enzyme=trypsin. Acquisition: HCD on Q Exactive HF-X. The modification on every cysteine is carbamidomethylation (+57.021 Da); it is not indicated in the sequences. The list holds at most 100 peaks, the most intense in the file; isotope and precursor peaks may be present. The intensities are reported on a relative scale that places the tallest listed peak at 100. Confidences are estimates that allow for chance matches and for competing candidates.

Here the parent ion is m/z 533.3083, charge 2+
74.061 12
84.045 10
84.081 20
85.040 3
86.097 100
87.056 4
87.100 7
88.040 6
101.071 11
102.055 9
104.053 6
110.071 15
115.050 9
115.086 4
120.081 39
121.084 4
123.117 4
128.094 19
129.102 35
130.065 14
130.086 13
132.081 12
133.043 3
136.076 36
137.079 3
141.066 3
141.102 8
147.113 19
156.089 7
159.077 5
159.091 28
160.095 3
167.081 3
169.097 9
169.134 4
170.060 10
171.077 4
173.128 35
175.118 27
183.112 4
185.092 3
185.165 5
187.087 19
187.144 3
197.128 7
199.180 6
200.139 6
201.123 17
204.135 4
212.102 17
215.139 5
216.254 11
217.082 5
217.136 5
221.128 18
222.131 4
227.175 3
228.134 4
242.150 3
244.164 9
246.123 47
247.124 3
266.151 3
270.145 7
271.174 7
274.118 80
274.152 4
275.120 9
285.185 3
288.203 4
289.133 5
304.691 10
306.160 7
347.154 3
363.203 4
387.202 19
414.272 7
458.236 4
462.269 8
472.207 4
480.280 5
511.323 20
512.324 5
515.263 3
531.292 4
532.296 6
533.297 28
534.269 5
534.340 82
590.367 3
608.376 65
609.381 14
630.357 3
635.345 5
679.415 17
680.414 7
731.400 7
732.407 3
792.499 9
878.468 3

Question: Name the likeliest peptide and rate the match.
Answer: SWLAPPPAVK
Estimated confidence: 0.99

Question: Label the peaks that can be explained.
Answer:
84.08 imm. K-NH3
86.10 imm. L/I
87.10 imm. L/I M+1
129.10 y1-H2O
130.09 y1-NH3
147.11 y1
159.09 imm. W
160.10 imm. W M+1
246.12 a2
247.12 a2 M+1
266.15 int(APP)
274.12 b2
275.12 b2 M+1
304.69 y6++
363.20 int(APPP)
387.20 b3
414.27 y4
458.24 b4
462.27 int(PPPAV)
511.32 y5
512.32 y5 M+1
608.38 y6
609.38 y6 M+1
679.42 y7
680.41 y7 M+1
792.50 y8

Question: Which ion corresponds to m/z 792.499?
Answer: The identity of the m/z 792.499 peak is y8: the last 8 residues (LAPPPAVK), charge 1+.

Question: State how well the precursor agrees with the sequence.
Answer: The expected m/z is 533.3082, making the error +0.2 ppm.

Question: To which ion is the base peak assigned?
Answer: The signal at m/z 86.097 corresponds to imm. L/I, namely the immonium ion of leucine or isoleucine.